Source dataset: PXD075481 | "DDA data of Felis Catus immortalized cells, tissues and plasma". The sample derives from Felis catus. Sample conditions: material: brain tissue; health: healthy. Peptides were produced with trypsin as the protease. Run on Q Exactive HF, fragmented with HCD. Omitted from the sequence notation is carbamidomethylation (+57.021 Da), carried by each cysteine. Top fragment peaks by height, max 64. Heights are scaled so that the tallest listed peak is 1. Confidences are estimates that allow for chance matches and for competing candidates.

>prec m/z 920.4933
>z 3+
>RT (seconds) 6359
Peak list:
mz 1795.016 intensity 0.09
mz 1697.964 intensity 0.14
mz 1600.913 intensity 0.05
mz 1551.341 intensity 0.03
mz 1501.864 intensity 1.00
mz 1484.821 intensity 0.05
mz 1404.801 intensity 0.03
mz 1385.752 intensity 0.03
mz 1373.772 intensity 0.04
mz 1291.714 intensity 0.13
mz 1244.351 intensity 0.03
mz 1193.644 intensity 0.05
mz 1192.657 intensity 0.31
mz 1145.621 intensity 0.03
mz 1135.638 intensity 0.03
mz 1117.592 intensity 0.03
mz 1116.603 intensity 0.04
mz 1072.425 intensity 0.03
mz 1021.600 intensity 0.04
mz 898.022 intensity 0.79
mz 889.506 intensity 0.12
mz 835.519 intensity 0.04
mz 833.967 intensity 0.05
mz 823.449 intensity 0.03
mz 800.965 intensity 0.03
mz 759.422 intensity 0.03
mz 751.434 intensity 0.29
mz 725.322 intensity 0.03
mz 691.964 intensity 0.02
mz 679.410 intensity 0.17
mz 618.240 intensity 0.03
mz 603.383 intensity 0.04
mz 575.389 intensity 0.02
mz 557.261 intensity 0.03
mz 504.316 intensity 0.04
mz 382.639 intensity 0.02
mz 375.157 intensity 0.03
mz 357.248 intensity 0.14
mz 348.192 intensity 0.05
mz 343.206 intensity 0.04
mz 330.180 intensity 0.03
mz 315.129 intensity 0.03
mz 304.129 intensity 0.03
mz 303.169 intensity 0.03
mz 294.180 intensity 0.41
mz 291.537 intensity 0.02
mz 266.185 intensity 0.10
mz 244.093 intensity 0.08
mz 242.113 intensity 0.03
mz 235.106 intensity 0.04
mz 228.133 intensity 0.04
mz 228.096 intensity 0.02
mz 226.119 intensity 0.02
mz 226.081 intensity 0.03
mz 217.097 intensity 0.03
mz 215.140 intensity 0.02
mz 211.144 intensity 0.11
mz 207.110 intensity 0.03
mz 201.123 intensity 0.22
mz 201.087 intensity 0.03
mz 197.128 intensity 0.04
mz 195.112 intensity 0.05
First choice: SLFSSAENEPPVPLVGNWRPPQPIK (confidence 99%)
Modified residues: none | Molecular formula: C127H195N33O36 | Source protein: Carbonic anhydrase (CA3, A0ABI7XYG0) | Position in protein: 227-251 | Organism: Felis catus | Order not fixed by the main ion series: S1-L2, S4-E9, P20-Q22, P23-K25
Assigned peaks:
ion	m/z
int PP	195.112
int PV	197.128
int AE	201.087
b2	201.123
int FS-CO	207.110
int PL	211.144
int FS-H2O	217.097
int EN-H2O	226.081
int PQ	226.119
int FS	235.106
int EN	244.093
int PPV	294.180
int AEN	315.129
b3-H2O	330.180
b3	348.192
y3	357.248
int PPVPL	504.316
int PPVPLV	603.383
y6	679.410
y13^2+	751.434
y14^2+	800.965
y7	835.519
y16-NH3^2+	889.506
y16^2+	898.022
y8	1021.600
y9	1135.638
y10	1192.657
y11	1291.714
y12	1404.801
y13-NH3	1484.821
y13	1501.864
y14	1600.913
y15	1697.964
y16	1795.016